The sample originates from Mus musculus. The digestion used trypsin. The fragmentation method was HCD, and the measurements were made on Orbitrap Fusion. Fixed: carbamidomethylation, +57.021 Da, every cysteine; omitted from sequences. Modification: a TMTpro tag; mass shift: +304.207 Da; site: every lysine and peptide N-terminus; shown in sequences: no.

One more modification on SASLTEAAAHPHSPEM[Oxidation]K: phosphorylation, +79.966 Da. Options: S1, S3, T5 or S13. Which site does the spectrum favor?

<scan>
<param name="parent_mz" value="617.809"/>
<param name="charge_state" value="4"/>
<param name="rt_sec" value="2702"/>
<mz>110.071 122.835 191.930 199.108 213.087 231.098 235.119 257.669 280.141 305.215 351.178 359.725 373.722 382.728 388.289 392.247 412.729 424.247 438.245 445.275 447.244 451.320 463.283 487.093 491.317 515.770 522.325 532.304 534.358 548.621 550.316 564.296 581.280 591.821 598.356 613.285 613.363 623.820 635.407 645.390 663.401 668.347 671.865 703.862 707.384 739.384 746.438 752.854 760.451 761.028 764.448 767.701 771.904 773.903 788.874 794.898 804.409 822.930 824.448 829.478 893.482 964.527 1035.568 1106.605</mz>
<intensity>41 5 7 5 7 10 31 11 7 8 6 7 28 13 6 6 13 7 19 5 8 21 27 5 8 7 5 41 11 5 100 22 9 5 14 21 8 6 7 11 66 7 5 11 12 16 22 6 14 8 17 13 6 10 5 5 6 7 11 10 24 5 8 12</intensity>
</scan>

Answer: S13 (SASLTEAAAHPHS[Phospho]PEM[Oxidation]K). Putting the modification on S13 matches y7^2 at 613.285, b5 at 764.448 and b9 at 1106.605; putting it on T5 does not. The signal assigned to b3 at 550.316, y7^2 at 613.285 and b4 at 663.401 is compatible with S13 and not with S3. The signal assigned to b2 at 463.283, b3 at 550.316 and b4 at 663.401 is compatible with S13 and not with S1.

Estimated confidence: almost certain
Assignments:
* 110.07 = imm(H)
* 213.09 = internal TE-H2O
* 231.10 = internal TE
* 235.12 = internal HP
* 280.14 = internal AAH
* 305.22 = tag ion
* 351.18 = internal AAAH
* 392.25 = b1
* 412.73 = y4^2
* 445.28 = b2-H2O
* 447.24 = y5-H3PO4^2
* 451.32 = y1
* 463.28 = b2
* 515.77 = y6-H3PO4^2
* 522.33 = a3
* 532.30 = b3-H2O
* 534.36 = y2-CH4SO
* 550.32 = b3
* 564.30 = y7-H3PO4^2
* 581.28 = b14^3
* 598.36 = y2
* 613.29 = y7^2
* 635.41 = a4
* 645.39 = b4-H2O
* 663.40 = b4
* 668.35 = y9-H3PO4^2
* 703.86 = y10-H3PO4^2
* 739.38 = b12^2
* 746.44 = b5-H2O
* 752.85 = y10^2
* 760.45 = y4-CH4SO
* 764.45 = b5
* 773.90 = b13-H3PO4^2
* 824.45 = y4
* 964.53 = b7
* 1035.57 = b8
* 1106.61 = b9